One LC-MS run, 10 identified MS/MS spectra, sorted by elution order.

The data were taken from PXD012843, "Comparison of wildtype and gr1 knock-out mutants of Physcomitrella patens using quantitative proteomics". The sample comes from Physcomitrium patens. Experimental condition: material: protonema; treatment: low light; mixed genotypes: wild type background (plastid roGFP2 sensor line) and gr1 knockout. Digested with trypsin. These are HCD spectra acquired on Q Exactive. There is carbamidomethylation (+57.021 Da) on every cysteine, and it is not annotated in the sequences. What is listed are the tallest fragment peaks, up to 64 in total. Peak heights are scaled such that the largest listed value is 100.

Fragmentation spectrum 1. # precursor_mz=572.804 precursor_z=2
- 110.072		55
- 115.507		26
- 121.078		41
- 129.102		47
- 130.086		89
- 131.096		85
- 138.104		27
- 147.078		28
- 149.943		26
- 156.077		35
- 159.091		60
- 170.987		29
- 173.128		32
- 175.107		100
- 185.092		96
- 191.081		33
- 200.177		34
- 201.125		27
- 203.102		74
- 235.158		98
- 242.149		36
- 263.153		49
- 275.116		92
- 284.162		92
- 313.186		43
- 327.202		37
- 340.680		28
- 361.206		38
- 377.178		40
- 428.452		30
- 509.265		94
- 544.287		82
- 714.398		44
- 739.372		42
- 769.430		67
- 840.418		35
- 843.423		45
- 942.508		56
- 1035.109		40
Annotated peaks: 110.072 [Imm-H]; 129.102 [y1-H2O]; 130.086 [y1-NH3]; 175.107 [a2]; 185.092 [b2-H2O]; 203.102 [b2]; 284.162 [b3-H2O]; 544.287 [y4]; 714.398 [y6]; 843.423 [y7]; 942.508 [y8]
Sequences that fit:
1. TTVEGLPYHK: fairly high, 90%
PTMs: none
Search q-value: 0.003

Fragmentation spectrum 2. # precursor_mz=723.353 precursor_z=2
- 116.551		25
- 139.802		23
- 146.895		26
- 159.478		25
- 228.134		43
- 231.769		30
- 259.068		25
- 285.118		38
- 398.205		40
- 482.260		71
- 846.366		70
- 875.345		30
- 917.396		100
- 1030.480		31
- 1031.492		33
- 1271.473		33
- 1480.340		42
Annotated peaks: 228.134 [b2]; 398.205 [b4-H2O]; 846.366 [y8]; 917.396 [y9]; 1030.480 [y10]; 1031.492 [y10 13C]
Sequences that fit:
1. INSTLAGDDDTPAR: fairly high, 90%
PTMs: none
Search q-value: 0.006
Organism: Physcomitrium patens

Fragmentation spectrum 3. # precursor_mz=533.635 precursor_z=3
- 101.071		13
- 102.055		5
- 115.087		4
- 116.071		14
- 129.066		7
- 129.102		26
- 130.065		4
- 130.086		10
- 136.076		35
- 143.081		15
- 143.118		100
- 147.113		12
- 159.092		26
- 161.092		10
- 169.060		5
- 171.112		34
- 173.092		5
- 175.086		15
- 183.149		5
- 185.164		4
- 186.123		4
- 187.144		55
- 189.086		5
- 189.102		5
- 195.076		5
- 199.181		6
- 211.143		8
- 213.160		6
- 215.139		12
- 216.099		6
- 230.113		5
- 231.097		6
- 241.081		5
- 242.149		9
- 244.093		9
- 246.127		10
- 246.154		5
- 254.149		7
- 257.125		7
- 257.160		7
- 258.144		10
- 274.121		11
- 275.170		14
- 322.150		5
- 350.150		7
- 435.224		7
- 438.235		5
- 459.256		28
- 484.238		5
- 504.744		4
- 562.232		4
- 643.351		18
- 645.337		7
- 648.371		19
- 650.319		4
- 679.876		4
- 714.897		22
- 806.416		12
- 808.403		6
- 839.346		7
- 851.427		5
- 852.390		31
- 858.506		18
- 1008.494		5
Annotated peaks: 101.071 [Imm-Q]; 102.055 [Imm-E]; 129.102 [y1-H2O]; 130.086 [y1-NH3]; 136.076 [Imm-Y]; 143.118 [a2]; 147.113 [y1]; 171.112 [b2]; 242.149 [b3]; 257.125 [internal AAN]; 257.160 [y2-H2O]; 258.144 [y2-NH3]; 275.170 [y2]; 438.235 [y3]; 648.371 [y5]; 714.897 [y13 2+]; 858.506 [y7]
Sequences that fit:
1. AVAANEGKPLPLYQK: high, 99%
PTMs: none
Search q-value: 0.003
Organism: Physcomitrium patens

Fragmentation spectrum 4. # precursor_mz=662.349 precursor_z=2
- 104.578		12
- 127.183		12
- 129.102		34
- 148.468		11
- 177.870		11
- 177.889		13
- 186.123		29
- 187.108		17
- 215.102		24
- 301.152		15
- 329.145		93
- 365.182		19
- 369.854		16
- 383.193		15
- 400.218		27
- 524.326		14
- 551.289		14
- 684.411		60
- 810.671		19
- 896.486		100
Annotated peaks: 186.123 [internal KG]; 187.108 [a2]; 215.102 [b2]; 301.152 [a4]; 329.145 [b4]; 896.486 [y8]
Sequences that fit:
1. VDGGVDAKGRGHR: fairly high, 90%
PTMs: none
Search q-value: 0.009
Organism: Physcomitrium patens

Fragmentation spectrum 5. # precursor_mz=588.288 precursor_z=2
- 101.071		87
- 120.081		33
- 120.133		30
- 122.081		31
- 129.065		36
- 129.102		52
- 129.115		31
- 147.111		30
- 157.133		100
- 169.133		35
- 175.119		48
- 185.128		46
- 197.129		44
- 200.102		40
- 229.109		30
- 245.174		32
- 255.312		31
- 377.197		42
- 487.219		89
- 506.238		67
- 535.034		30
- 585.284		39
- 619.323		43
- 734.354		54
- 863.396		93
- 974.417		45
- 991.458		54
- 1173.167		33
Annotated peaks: 101.071 [Imm-Q]; 129.115 [Imm-R]; 157.133 [a2]; 175.119 [y1]; 185.128 [b2]; 200.102 [internal AQ]; 377.197 [y3]; 487.219 [y8-H2O 2+]; 506.238 [y4]; 619.323 [y5]; 734.354 [y6]; 863.396 [y7]; 974.417 [y8-NH3]; 991.458 [y8]
Sequences that fit:
1. LAQEDLEMAR: high, 99%
PTMs: none
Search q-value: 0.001

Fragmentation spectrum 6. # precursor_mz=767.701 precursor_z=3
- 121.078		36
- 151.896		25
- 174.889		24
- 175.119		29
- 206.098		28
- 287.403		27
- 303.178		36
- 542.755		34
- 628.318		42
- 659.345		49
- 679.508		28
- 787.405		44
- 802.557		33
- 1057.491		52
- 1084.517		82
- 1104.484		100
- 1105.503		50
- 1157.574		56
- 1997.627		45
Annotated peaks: 175.119 [y1]; 303.178 [y2]; 542.755 [b10 2+]; 628.318 [b5]; 659.345 [y5]; 787.405 [y6]; 1084.517 [b10]; 1104.484 [y9]
Sequences that fit:
1. VDRWAGLGNDISDDQQDIQR: fairly high, 90%
PTMs: none
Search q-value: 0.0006

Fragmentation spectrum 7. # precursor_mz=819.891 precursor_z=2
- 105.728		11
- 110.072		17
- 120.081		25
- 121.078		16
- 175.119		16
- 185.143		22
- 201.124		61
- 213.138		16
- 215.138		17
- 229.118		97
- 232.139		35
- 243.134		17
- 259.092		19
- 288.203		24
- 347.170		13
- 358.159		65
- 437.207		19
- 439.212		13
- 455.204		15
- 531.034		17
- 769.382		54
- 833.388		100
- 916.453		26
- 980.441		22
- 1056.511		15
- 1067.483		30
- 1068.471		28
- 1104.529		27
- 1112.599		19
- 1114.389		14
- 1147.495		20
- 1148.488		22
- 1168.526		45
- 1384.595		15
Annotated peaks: 120.081 [Imm-F]; 175.119 [y1]; 201.124 [a2]; 215.138 [internal LT]; 229.118 [b2]; 232.139 [y2]; 243.134 [internal EL]; 259.092 [internal EE]; 347.170 [y3]; 358.159 [b3]; 769.382 [y7-CH4SO]; 833.388 [y7]; 916.453 [y8-CH4SO]; 980.441 [y8]; 1067.483 [y9]; 1104.529 [y10-CH4SO]; 1168.526 [y10]
Sequences that fit:
1. VEELTSFPEM[+15.9949]LDGR: high, 99%
PTMs: oxidation on M10
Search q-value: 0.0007

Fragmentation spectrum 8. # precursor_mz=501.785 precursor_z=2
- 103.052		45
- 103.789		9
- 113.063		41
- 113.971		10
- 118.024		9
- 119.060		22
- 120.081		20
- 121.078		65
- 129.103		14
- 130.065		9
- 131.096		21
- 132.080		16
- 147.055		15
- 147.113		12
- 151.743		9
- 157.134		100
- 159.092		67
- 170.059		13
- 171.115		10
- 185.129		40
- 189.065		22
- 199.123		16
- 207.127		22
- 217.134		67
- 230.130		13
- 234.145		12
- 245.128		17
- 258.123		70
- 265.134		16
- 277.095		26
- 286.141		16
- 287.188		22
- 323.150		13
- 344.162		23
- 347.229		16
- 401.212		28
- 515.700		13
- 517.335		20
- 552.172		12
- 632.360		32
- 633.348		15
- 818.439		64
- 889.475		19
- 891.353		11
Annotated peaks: 129.103 [y1-H2O]; 147.113 [y1]; 157.134 [a2]; 159.092 [Imm-W]; 185.129 [b2]; 234.145 [y2]; 286.141 [internal DGL]; 347.229 [y3]; 401.212 [y7-NH3 2+]; 517.335 [y5]; 632.360 [y6]; 818.439 [y7]; 889.475 [y8]
Sequences that fit:
1. LAWDGLLSK: high, 99%
PTMs: none
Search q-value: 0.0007
Organism: Physcomitrium patens

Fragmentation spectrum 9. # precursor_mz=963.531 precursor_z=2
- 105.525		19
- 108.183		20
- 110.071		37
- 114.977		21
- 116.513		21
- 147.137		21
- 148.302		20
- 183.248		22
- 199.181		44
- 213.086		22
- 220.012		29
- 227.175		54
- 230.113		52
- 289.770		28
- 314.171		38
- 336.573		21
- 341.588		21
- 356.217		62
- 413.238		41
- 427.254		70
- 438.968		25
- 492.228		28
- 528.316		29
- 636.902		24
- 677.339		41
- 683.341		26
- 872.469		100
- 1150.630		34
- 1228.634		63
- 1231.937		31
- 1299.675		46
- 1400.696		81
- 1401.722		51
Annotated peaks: 199.181 [a2]; 227.175 [b2]; 314.171 [internal LEA]; 356.217 [b3]; 413.238 [internal LEAV]; 427.254 [b4]; 492.228 [y4]; 872.469 [y8]; 1228.634 [y11]; 1299.675 [y12]
Sequences that fit:
1. ILEAVTAENLPVLATDEK: fairly high, 90%
PTMs: none
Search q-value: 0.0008
Organism: Physcomitrium patens

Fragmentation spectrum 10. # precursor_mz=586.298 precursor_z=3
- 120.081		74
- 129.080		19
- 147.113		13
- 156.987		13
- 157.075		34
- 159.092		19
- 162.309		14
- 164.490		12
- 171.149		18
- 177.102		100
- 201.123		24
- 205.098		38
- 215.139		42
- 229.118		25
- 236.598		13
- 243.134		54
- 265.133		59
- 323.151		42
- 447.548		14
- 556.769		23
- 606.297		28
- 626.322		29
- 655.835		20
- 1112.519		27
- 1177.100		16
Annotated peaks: 120.081 [Imm-F]; 147.113 [y1]; 177.102 [a2]; 201.123 [internal EV-CO]; 205.098 [b2]; 215.139 [internal IE-CO]; 229.118 [internal EV]; 243.134 [internal IE]; 556.769 [y9 2+]; 606.297 [y10 2+]; 626.322 [y5]; 655.835 [y11 2+]; 1112.519 [y9]
Sequences that fit:
1. GFIEVVDELEHVQDK: fairly high, 90%
PTMs: none
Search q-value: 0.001
Organism: Physcomitrium patens